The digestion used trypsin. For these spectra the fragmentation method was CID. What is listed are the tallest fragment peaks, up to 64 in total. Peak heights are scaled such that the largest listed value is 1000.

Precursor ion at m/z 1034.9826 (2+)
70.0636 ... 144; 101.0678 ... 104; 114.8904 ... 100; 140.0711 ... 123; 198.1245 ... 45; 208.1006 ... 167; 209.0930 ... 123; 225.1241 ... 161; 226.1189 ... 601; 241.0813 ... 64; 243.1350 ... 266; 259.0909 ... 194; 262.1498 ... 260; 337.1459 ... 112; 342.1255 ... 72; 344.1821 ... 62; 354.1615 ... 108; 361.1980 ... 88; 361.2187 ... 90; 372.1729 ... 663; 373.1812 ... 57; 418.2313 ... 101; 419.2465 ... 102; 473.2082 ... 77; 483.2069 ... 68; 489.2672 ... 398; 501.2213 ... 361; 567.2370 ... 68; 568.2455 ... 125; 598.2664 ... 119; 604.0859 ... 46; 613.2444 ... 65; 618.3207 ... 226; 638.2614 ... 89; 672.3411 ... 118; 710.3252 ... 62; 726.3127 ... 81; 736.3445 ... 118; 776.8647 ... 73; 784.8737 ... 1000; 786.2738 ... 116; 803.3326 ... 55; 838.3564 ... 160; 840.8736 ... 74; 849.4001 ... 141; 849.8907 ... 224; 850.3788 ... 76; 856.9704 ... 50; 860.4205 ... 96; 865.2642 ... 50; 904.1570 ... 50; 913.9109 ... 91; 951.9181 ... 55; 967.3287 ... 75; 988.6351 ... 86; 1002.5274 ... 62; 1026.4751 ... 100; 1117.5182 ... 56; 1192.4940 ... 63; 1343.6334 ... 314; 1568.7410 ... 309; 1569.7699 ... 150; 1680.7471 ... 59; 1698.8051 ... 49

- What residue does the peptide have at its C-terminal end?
  That is arginine (R).

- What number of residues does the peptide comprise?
  19 residues.

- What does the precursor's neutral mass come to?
  2067.951 Da, calculated as (m/z − 1.00728) × 2.

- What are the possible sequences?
  1) [Acetyl]-SLEEPQPEDAAELEAGVSR [confident, 99%]

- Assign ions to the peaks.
  y15²⁺ = 784.8737; b3 = 372.1729; int. PQ = 226.1189; y5 = 489.2672; b4 = 501.2213; y13 = 1343.6334; y15 = 1568.7410; b2 = 243.1350; y2 = 262.1498; y6 = 618.3207; int. EE = 259.0909; b2-H2O = 225.1241; P immonium = 70.0636; y16²⁺ = 849.4001; b5 = 598.2664; y14²⁺ = 736.3445; b3-H2O = 354.1615; y4 = 418.2313; parent-NH3²⁺ = 1026.4751; y17²⁺ = 913.9109; y3 = 361.2187; b6 = 726.3127; y16-NH3²⁺ = 840.8736; int. PED = 342.1255; b4-H2O = 483.2069; int. PQPED = 567.2370; int. PEDAAE = 613.2444; int. EE-H2O = 241.0813; b11-NH3 = 1192.4940; a3 = 344.1821; y10 = 1002.5274; y16-NH3 = 1680.7471; int. PQ-CO = 198.1245

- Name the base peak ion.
  The ion observed at m/z 784.8737 is y15²⁺. It represents the last 15 residues (PQPEDAAELEAGVSR), charge 2+.

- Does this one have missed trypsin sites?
  No missed sites.